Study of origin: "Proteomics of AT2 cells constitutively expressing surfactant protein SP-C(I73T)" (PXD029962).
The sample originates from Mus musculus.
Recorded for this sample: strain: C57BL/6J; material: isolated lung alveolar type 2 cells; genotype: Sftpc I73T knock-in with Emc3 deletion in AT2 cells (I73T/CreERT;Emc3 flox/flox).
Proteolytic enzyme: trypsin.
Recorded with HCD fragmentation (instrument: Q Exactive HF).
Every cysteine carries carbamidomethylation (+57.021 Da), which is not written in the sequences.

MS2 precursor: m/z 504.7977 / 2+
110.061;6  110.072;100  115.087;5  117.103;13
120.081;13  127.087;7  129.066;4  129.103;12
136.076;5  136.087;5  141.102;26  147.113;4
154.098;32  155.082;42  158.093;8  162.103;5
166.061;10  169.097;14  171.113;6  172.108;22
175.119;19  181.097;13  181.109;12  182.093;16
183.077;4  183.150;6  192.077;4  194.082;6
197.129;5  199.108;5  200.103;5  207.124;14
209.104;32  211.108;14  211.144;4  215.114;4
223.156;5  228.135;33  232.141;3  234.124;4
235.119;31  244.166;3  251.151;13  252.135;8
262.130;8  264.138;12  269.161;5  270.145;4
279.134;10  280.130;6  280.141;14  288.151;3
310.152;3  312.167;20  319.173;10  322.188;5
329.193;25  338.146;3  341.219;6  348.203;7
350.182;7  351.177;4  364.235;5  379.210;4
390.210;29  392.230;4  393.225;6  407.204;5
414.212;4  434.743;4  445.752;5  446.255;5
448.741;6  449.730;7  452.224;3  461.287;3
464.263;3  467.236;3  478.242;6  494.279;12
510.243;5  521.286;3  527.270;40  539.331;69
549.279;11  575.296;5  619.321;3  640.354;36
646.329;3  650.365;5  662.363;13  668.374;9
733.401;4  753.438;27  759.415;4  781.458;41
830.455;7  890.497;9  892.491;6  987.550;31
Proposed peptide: VQLEPIPGR - 99%
Explained intensity: 22%
Cleavages seen: 6 of 8
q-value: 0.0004
Source protein: Deoxyguanosine kinase, mitochondrial (Dguok, Q9QX60)
Species: Mus musculus
Order not shown by the fragments: V1-Q2, P5-I6
Fragment assignments: 175.119 is y1; 232.141 is y2; 329.193 is y3; 539.331 is y5; 668.374 is y6; 781.458 is y7; 228.135 is b2; 341.219 is b3; 158.093 is y1-NH3; 215.114 is y2-NH3; 312.167 is y3-NH3; 650.365 is y6-H2O; 892.491 is y8-NH3; 446.255 is y8-H2O(2+); 211.108 is b2-NH3